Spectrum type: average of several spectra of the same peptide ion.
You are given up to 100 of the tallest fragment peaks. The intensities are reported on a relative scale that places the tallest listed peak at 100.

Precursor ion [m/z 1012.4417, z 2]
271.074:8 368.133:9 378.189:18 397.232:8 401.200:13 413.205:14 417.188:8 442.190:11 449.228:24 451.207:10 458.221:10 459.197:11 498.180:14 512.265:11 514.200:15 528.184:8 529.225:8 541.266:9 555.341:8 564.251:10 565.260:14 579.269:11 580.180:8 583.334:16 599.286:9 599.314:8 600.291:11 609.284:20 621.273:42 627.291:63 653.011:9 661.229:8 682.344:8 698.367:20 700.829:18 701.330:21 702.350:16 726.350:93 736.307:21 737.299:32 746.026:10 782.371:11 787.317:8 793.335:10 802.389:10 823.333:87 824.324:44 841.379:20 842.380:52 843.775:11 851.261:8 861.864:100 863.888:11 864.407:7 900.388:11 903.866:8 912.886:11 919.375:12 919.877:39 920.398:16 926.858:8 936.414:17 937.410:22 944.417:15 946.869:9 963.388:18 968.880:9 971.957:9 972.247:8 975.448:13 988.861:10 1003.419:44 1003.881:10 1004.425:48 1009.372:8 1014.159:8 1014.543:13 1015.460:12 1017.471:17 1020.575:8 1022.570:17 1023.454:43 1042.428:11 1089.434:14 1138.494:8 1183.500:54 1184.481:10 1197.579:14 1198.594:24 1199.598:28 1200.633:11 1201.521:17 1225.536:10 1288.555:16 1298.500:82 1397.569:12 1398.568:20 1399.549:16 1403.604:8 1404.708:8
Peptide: VSDPDLVDC[Carbamidomethyl]SLSN[Deamidated]GDAGSSK (prob. 0.99)
Modified residues: carbamidomethylation on C9 and deamidation on N13
Chemical formula: C80H130N22O37S
Calculated mass: 2022.8688 Da
Intensity explained: 44%
Bonds covered: 14 of 19
Peak identities: 378.19 is y(4) | 449.23 is y(5) | 514.20 is b(5) | 564.25 is y(6) | 599.29 is a(6) | 609.28 is b(6)-H2O | 621.27 is y(7) | 627.29 is b(6) | 698.37 is a(7) | 726.35 is b(7) | 736.31 is y(8) | 823.33 is y(9) | 824.32 is y(9) isotope | 841.38 is b(8) | 861.86 is y(17) 2+ | 919.38 is y(18) 2+ | 936.41 is y(10) | 1003.42 is prec-H2O 2+ | 1023.45 is y(11) | 1201.52 is b(11) | 1288.56 is b(12) | 1298.50 is y(13) | 1397.57 is y(14) | 1403.60 is b(13)

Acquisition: Material from Zea mays was analysed. Which fragmentation method? CID.